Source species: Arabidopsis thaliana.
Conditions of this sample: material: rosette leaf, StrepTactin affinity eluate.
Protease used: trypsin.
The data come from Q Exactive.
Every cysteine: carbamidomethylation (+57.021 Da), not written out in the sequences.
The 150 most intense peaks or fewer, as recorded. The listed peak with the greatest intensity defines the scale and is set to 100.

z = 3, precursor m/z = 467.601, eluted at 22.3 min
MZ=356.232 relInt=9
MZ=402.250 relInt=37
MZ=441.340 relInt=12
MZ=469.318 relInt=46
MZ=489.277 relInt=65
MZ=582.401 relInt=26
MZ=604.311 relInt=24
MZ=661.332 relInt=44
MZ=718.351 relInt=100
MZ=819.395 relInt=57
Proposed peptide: GKVALITGGDSGIGR [0.99]
Modifications: none | Elemental formula: C59H105N19O20 | Backbone bonds with an ion: 8 of 14 | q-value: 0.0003 | Observed mass: 1399.781 Da
Peak labels: 402.25: y4, 489.28: y5 +S, 604.31: y6 +D, 661.33: y7 +G, 718.35: y8 +G, 819.40: y9 +T, 356.23: b4, 469.32: b5 +L, 582.40: b6 +I